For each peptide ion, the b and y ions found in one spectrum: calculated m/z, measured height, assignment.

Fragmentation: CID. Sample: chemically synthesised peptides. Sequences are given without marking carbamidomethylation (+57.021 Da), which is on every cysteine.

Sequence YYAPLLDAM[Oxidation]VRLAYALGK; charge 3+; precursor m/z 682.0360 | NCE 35
204.134; 1 "y2" / 276.163; 3 "y5++" / 317.218; 1 "y3" / 327.134; 173 "b2" / 368.224; 3 "y7++"
388.255; 3 "y4" / 398.171; 120 "b3" / 446.274; 5 "y8++" / 495.224; 6 "b4" / 495.808; 6 "y9++"
551.319; 30 "y5" / 569.326; 33 "y10++" / 604.845; 36 "y11++" / 608.308; 14 "b5" / 622.356; 4 "y6"
655.334; 25 "b11++" / 662.358; 75 "y12++" / 711.876; 4 "b12++" / 718.900; 48 "y13++" / 721.392; 18 "b6"
735.440; 8 "y7" / 747.395; 4 "b13++" / 775.442; 41 "y14++" / 823.969; 1000 "y15++" / 836.419; 14 "b7"
859.487; 751 "y16++" / 864.445; 8 "b15++" / 891.541; 116 "y8" / 907.456; 5 "b8" / 949.498; 6 "b17++"
990.609; 7 "y9" / 1054.491; 1 "b9" / 1137.645; 1 "y10" / 1153.560; 1 "b10" / 1208.682; 2 "y11"
1323.709; 1 "y12"

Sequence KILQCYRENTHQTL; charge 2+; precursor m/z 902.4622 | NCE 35
355.270; 11 "b3" / 361.208; 12 "y3" / 483.329; 10 "b4" / 498.267; 64 "y4" / 546.287; 2 "b8++"
581.286; 12 "y9++" / 599.315; 33 "y5" / 603.308; 7 "b9++" / 643.360; 29 "b5" / 653.832; 14 "b10++"
661.301; 13 "y10++" / 713.358; 133 "y6" / 722.362; 405 "b11++" / 725.331; 14 "y11++" / 781.873; 232 "y12++"
786.391; 1000 "b12++" / 806.423; 82 "b6" / 836.915; 526 "b13++" / 838.415; 165 "y13++" / 842.400; 36 "y7"
962.524; 47 "b7" / 998.501; 64 "y8" / 1091.567; 94 "b8" / 1161.565; 90 "y9" / 1205.609; 97 "b9"
1306.657; 87 "b10" / 1321.595; 91 "y10" / 1443.716; 135 "b11" / 1449.654; 55 "y11" / 1562.738; 24 "y12"
1571.775; 2 "b12" / 1675.822; 3 "y13"

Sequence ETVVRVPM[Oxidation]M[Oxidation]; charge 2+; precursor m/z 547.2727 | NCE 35
166.053; 46 "y1" / 231.098; 23 "b2" / 293.171; 1 "b5++" / 313.089; 45 "y2" / 330.166; 47 "b3"
333.159; 1 "y5++" / 391.232; 2 "b7++" / 410.141; 1000 "y3" / 429.234; 56 "b4" / 432.228; 99 "y7++"
464.750; 15 "b8++" / 509.210; 234 "y4" / 585.336; 101 "b5" / 665.311; 583 "y5" / 684.404; 361 "b6"
764.379; 172 "y6" / 781.457; 14 "b7" / 863.448; 81 "y7" / 928.492; 71 "b8" / 964.495; 1 "y8"

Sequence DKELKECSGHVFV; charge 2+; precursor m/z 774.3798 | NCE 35
244.129; 26 "b2" / 265.155; 24 "y2" / 323.171; 2 "y6++" / 364.223; 10 "y3" / 372.200; 5 "b6++"
373.172; 62 "b3" / 403.187; 1 "y7++" / 452.216; 5 "b7++" / 486.256; 95 "b4" / 501.282; 21 "y4"
524.242; 12 "b9++" / 558.303; 28 "y5" / 588.298; 15 "y10++" / 592.772; 208 "b10++" / 614.351; 87 "b5"
642.306; 670 "b11++" / 645.336; 45 "y6" / 652.819; 64 "y11++" / 715.840; 1000 "b12++" / 716.866; 666 "y12++"
743.393; 77 "b6" / 805.366; 67 "y7" / 903.424; 38 "b7" / 934.409; 130 "y8" / 990.456; 37 "b8"
1047.478; 40 "b9" / 1062.504; 116 "y9" / 1175.588; 101 "y10" / 1184.536; 76 "b10" / 1283.605; 49 "b11"
1304.630; 55 "y11"

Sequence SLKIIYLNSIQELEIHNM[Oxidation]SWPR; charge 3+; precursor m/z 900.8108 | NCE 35
272.172; 22 "y2" / 273.145; 4 "y4++" / 278.197; 2 "b5++" / 329.218; 20 "b3" / 416.271; 4 "b7++"
442.302; 176 "b4" / 458.251; 24 "y3" / 472.214; 25 "y7++" / 473.292; 11 "b8++" / 528.756; 41 "y8++"
545.283; 18 "y4" / 555.386; 103 "b5" / 573.350; 9 "b10++" / 593.277; 16 "y9++" / 637.379; 11 "b11++"
649.819; 22 "y10++" / 692.318; 21 "y5" / 714.340; 27 "y11++" / 718.450; 88 "b6" / 758.443; 16 "b13++"
778.370; 40 "y12++" / 806.361; 81 "y6" / 822.964; 26 "b14++" / 831.534; 89 "b7" / 834.912; 144 "y13++"
879.506; 346 "b15++" / 935.449; 282 "y15++" / 943.420; 130 "y7" / 945.577; 34 "b8" / 948.035; 24 "b16++"
991.991; 308 "y16++" / 1005.057; 21 "b17++" / 1032.609; 21 "b9" / 1056.504; 70 "y8" / 1073.523; 741 "y17++"
1078.575; 23 "b18++" / 1122.091; 157 "b19++" / 1130.065; 1000 "y18++" / 1145.693; 23 "b10" / 1185.547; 63 "y9"
1186.607; 598 "y19++" / 1250.655; 81 "y20++" / 1263.657; 14 "b21++" / 1273.751; 17 "b11" / 1298.631; 29 "y10"
1402.794; 15 "b12" / 1427.674; 21 "y11" / 1515.878; 10 "b13" / 1555.732; 24 "y12" / 1644.921; 7 "b14"
1668.816; 2 "y13" / 1755.848; 1 "y14" / 1758.005; 9 "b15"

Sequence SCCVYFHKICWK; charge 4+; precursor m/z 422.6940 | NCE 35
147.113; 3 "y1" / 167.100; 1 "y2++" / 247.115; 3 "y3++" / 248.070; 85 "b2" / 291.158; 7 "y6+++"
303.657; 6 "y4++" / 333.192; 8 "y2" / 340.181; 60 "y7+++" / 367.705; 22 "y5++" / 394.536; 33 "y8+++"
408.101; 27 "b3" / 427.558; 23 "y9+++" / 436.234; 174 "y6++" / 477.683; 3 "b7++" / 480.902; 1000 "y10+++"
493.223; 11 "y3" / 507.169; 80 "b4" / 509.768; 318 "y7++" / 514.554; 10 "b11+++" / 534.246; 346 "y11+++"
591.300; 251 "y8++" / 598.273; 3 "b9++" / 606.307; 18 "y4" / 640.834; 17 "y9++" / 670.232; 29 "b5"
734.402; 22 "y5" / 817.301; 1 "b6" / 871.461; 3 "y6"

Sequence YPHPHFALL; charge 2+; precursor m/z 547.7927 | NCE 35
245.186; 111 "y2" / 261.123; 43 "b2" / 316.223; 10 "y3" / 349.205; 1 "y6++" / 390.185; 22 "b6++"
398.182; 69 "b3" / 417.735; 1000 "y7++" / 425.703; 248 "b7++" / 463.292; 28 "y4" / 466.261; 61 "y8++"
482.245; 915 "b8++" / 495.235; 6 "b4" / 600.350; 50 "y5" / 632.294; 53 "b5" / 697.403; 100 "y6"
779.362; 45 "b6" / 834.462; 59 "y7" / 850.399; 171 "b7" / 931.515; 4 "y8" / 963.484; 45 "b8"

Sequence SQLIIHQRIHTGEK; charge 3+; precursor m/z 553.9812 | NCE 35
216.098; 144 "b2" / 276.155; 11 "y2" / 286.145; 2 "y5++" / 329.182; 77 "b3" / 333.177; 8 "y3"
420.738; 14 "y7++" / 434.225; 24 "y4" / 442.266; 31 "b4" / 484.767; 40 "y8++" / 488.788; 27 "b8++"
545.330; 123 "b9++" / 571.283; 13 "y5" / 609.839; 188 "y10++" / 613.859; 13 "b10++" / 664.383; 16 "b11++"
666.381; 239 "y11++" / 684.367; 16 "y6" / 692.409; 30 "b6" / 692.894; 30 "b12++" / 722.923; 1000 "y12++"
757.415; 83 "b13++" / 786.952; 11 "y13++" / 820.468; 7 "b7" / 840.469; 7 "y7" / 968.527; 5 "y8"
976.569; 2 "b8" / 1089.653; 1 "b9" / 1105.586; 1 "y9" / 1218.670; 1 "y10" / 1331.754; 1 "y11"